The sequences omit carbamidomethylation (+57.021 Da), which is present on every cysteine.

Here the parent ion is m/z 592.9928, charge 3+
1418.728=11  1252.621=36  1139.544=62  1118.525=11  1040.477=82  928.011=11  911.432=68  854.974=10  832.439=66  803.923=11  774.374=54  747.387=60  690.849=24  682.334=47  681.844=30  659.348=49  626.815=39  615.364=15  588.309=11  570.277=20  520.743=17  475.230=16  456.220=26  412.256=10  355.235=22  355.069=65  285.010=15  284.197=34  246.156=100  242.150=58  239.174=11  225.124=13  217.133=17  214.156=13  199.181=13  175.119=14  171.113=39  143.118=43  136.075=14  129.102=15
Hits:
#1 IGILQLVEHDALNDAR, probability 99%
Formula: C77H129N23O25 | Calculated mass: 1775.9530 Da | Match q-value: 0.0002 | Precursor neutral mass: 1775.957 Da
Annotated peaks: 175.119 (y(1)) | 246.156 (y(2)) | 475.230 (y(4)) | 588.309 (y(5)) | 659.348 (y(6)) | 774.374 (y(7)) | 911.432 (y(8)) | 456.220 (y(8) 2+) | 1040.477 (y(9)) | 520.743 (y(9) 2+) | 1139.544 (y(10)) | 570.277 (y(10) 2+) | 1252.621 (y(11)) | 626.815 (y(11) 2+) | 690.849 (y(12) 2+) | 747.387 (y(13) 2+) | 803.923 (y(14) 2+) | 832.439 (y(15) 2+) | 171.113 (b(2)) | 284.197 (b(3)) | 681.844 (y(12)-H2O 2+) | 682.334 (y(12)-NH3 2+) | 143.118 (a(2)) | 214.156 (internal-LQ-CO) | 242.150 (internal-LQ) | 355.235 (internal-ILQ) | 412.256 (internal-GILQ)

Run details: The study covers Anaerostipes caccae and Pseudoramibacter alactolyticus. The sample: material: cells; time: mid-exponential phase. Protease for the digest: trypsin. Measured on Q Exactive (HCD).